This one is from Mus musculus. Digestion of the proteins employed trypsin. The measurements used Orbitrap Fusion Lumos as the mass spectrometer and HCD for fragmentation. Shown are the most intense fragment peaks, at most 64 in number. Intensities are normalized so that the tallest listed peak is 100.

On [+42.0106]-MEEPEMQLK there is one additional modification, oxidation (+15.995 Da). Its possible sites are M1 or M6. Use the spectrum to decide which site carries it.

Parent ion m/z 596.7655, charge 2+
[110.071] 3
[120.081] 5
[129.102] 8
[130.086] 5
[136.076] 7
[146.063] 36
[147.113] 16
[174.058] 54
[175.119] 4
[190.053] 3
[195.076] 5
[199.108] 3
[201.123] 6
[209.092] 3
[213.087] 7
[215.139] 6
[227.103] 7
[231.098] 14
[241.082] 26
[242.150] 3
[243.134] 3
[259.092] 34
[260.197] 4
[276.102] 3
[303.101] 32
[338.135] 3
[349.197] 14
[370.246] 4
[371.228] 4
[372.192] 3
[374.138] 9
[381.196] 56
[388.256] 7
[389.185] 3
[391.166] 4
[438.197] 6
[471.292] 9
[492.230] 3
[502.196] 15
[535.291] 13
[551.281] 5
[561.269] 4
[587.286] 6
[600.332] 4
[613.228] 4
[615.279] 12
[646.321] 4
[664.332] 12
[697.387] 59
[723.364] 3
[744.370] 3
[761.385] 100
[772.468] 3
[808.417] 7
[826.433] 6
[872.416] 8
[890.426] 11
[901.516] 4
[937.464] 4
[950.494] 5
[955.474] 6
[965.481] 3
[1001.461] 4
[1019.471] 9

The residue carrying it is M6: [+42.0106]-MEEPEM[+15.9949]QLK. The fragment evidence, b(1) at 174.058, y(6)++ at 381.196 and y(6) at 761.385, agrees with M6 but not with M1.

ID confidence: near certain, 99%
Peak labels: 129.10 = y(1)-H2O, 130.09 = y(1)-NH3, 146.06 = a(1), 147.11 = y(1), 174.06 = b(1), 199.11 = internal-EP-CO, 209.09 = internal-EP-H2O, 227.10 = internal-EP, 231.10 = internal-EE-CO, 241.08 = internal-EE-H2O, 242.15 = internal-QL, 259.09 = internal-EE, 260.20 = y(2), 276.10 = internal-M[+15.9949]Q, 303.10 = b(2), 349.20 = y(6)-CH4SO++, 370.25 = y(3)-H2O, 371.23 = y(3)-NH3, 372.19 = y(6)-H2O++, 374.14 = internal-PEM[+15.9949], 381.20 = y(6)++, 388.26 = y(3), 389.19 = internal-M[+15.9949]QL, 471.29 = y(4)-CH4SO, 502.20 = internal-PEM[+15.9949]Q, 535.29 = y(4), 600.33 = y(5)-CH4SO, 615.28 = internal-PEM[+15.9949]QL, 646.32 = y(5)-H2O, 664.33 = y(5), 697.39 = y(6)-CH4SO, 761.39 = y(6), 826.43 = y(7)-CH4SO, 872.42 = y(7)-H2O, 890.43 = y(7), 955.47 = y(8)-CH4SO, 1001.46 = y(8)-H2O, 1019.47 = y(8)